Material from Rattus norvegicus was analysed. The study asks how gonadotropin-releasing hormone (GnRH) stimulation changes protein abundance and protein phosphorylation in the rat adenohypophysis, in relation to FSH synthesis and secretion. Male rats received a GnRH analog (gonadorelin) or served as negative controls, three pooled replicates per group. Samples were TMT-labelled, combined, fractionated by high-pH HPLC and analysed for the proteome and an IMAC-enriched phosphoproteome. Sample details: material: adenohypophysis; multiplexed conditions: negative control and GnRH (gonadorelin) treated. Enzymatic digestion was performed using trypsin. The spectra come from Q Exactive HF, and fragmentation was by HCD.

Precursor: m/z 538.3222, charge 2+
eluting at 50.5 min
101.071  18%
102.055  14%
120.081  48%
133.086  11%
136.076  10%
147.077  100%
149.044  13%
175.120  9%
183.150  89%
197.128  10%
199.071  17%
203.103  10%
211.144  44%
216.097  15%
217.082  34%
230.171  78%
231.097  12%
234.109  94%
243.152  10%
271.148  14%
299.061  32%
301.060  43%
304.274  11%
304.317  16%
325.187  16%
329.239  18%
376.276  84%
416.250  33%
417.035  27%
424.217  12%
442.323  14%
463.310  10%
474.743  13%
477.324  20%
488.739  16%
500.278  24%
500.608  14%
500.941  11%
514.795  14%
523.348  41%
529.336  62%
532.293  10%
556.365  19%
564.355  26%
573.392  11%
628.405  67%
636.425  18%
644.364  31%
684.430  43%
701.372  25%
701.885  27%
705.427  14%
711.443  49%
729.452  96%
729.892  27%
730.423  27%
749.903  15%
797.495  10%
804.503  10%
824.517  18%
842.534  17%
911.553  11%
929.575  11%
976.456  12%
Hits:
  (+229.16)-WLVTLSQ [99%]
PTMs: a TMT 6/10/11-plex tag on the N-terminus
Theoretical neutral mass: 1074.6276 Da
Precursor mass error: +2.1 ppm
Explained intensity: 40%
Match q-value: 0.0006
Organism: Rattus norvegicus
Measured neutral mass: 1074.630 Da
Order not shown by the fragments: none
Peak annotations: imm(Q) at 101.07 | y1 at 147.08 | y2-H2O at 216.10 | y2-NH3 at 217.08 | tag ion at 230.17 | y2 at 234.11 | b1 at 416.25 | b2 at 529.34 | b3 at 628.41 | b4-H2O at 711.44 | b4 at 729.45 | b5-H2O at 824.52 | b5 at 842.53 | b6-H2O at 911.55 | b6 at 929.58